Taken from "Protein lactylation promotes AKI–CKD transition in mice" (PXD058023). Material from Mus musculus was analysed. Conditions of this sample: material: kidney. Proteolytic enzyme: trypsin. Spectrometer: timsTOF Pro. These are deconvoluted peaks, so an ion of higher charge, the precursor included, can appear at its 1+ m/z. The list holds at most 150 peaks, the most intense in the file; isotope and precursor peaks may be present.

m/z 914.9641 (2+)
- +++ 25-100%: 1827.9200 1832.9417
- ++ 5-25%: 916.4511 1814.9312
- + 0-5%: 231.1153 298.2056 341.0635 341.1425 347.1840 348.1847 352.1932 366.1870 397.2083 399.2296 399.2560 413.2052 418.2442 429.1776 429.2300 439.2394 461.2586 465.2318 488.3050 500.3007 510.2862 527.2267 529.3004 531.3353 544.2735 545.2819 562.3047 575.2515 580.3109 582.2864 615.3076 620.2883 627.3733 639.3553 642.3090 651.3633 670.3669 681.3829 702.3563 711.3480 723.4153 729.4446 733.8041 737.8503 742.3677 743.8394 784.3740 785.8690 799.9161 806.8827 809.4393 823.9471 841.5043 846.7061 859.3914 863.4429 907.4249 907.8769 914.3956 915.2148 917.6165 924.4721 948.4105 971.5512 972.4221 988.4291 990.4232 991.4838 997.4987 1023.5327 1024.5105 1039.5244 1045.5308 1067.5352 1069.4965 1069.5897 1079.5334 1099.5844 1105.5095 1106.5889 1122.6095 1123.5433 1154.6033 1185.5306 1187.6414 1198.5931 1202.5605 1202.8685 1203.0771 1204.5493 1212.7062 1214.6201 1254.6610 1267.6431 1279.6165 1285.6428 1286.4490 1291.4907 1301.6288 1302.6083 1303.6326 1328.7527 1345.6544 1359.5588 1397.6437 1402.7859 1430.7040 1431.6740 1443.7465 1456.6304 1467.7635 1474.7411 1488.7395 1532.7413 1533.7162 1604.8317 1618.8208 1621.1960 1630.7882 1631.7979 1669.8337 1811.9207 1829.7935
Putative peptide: VVVTEVK[hydroxyisobutyryl]EEDAFYSK (low)
Measured neutral mass: 1827.914 Da
Peak assignments: 397.2083 [y3]; 544.2735 [y4]; 627.3733 [b6]; 642.3090 [y10-18^2]; 841.5043 [b7]; 859.3914 [y7]; 988.4291 [y8]; 1099.5844 [b9]; 1185.5306 [y9-17]; 1202.5605 [y9]; 1214.6201 [b10]; 1267.6431 [b11-18]; 1301.6288 [y10]; 1630.7882 [y13]